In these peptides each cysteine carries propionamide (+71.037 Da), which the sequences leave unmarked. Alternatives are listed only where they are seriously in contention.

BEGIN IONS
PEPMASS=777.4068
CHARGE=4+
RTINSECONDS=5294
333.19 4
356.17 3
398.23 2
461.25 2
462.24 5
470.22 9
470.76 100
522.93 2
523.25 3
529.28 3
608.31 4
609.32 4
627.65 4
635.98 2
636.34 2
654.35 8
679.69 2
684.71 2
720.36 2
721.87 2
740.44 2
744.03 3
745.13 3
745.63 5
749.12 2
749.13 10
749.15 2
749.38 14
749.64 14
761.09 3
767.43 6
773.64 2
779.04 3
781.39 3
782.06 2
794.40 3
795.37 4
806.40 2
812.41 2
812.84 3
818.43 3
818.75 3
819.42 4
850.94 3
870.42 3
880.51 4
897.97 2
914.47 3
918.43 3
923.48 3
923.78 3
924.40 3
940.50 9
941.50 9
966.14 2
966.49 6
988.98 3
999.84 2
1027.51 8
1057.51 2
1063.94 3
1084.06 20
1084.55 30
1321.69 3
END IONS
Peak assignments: 333.19 = y2, 461.25 = y3, 940.50 = y7, 470.76 = y7^2+, 635.98 = y16^3+, 988.98 = y17^2+, 1057.51 = y18^2+, 818.43 = y21^3+, 966.14 = y25^3+, 749.13 = y26^4+, 654.35 = b6, 767.43 = b7, 880.51 = b8, 897.97 = b16^2+, 1084.06 = b20^2+, 923.48 = y7-NH3, 462.24 = y7-NH3^2+, 636.34 = b6-H2O, 470.22 = int. PTGVD, 608.31 = int. PRPEQ, 794.40 = int. PRPEQW, 749.38 = y26^4+ iso1, 749.64 = y26^4+ iso2, 941.50 = y7 iso1, 1084.55 = b20^2+ iso1
Putative IDs:
1) IPEQSVLLLHACAHNPTGVDPRPEQWK: fairly high
Mods: only the fixed ones | Molecular formula: C138H216N40O40S | Calculated mass: 3105.5818 Da | Mass error: +5.2 ppm | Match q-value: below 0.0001 | From protein: Aspartate aminotransferase, mitochondrial (GOT2, P00505) | Taxon: Homo sapiens | Observed mass: 3105.598 Da

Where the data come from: This one is from Homo sapiens. Sample details: material: cerebral cortex; clinical group: Alzheimer disease; extract: sarkosyl-insoluble fraction. Cleaved with trypsin. Acquired on timsTOF Pro.